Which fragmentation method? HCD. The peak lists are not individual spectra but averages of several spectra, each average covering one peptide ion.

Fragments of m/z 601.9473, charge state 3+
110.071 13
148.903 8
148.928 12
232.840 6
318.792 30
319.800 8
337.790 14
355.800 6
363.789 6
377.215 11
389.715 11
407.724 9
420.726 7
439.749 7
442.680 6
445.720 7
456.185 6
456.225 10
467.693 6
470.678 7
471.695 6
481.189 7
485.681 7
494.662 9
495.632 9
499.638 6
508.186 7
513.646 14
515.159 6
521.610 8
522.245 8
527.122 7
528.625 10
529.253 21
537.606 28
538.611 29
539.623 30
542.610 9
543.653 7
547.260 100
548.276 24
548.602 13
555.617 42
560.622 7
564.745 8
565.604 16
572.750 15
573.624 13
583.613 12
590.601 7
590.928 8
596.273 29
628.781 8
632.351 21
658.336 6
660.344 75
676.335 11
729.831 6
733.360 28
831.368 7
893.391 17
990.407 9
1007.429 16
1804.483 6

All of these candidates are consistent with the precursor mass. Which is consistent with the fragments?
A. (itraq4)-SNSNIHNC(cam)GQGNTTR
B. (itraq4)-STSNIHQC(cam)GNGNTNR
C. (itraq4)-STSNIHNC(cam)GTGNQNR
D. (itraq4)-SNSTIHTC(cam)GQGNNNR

The peptide is (itraq4)-SNSNIHNC(cam)GQGNTTR (A).

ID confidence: 99%
Peak labels:
  110.07 imm(H)
  377.22 y3
  456.23 b7^2
  529.25 b4-H2O
  547.26 b4
  548.28 y5
  564.75 b9^2
  572.75 y10^2
  596.27 precursor-NH3^3
  628.78 b10^2
  632.35 a5
  658.34 y6-H2O
  660.34 b5
  676.34 y6
  729.83 y13^2
  733.36 y7
  893.39 y8
  990.41 y9-NH3
  1007.43 y9